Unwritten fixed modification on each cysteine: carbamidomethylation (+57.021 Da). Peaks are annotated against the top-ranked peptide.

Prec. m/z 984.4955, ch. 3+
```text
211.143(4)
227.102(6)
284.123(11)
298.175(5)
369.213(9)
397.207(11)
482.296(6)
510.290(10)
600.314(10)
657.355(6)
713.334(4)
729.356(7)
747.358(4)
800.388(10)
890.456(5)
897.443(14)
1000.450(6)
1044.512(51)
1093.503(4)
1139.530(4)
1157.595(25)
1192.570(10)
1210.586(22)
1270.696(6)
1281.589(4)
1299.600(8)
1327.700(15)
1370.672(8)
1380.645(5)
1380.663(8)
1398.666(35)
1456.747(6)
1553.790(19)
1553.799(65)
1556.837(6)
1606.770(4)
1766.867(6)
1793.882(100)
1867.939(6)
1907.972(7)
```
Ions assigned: internal PL (211.143), internal PE (227.102), internal PEG (284.123), internal SPL (298.175), internal PLSA (369.213), internal PEGL (397.207), internal PEGLL (510.290), y4 (600.314), y5 (729.356), y6 (800.388), y7 (897.443), y8 (1044.512), y9 (1157.595), b12-H2O (1281.589), b12 (1299.600), y11 (1327.700), a13 (1370.672), b13-H2O (1380.663), b13 (1398.666), y12 (1456.747), y13 (1553.799)
Rank 1: TSPLSAEKHSCTVPEGLLFPAEYYVR (confidence 90%)
Modifications: only the fixed ones
Elemental formula: C133H203N33O41S
Monoisotopic mass: 2950.4535 Da
Share of listed intensity explained: 58%
Backbone bonds with an ion: 10 of 25
Taxon: Homo sapiens
Specificity: one end was not made by the enzyme

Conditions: In terms of species, the sample is from Homo sapiens. Enzyme used for proteolysis: trypsin. Mass spectrometer: Q Exactive. Fragmentation method: HCD.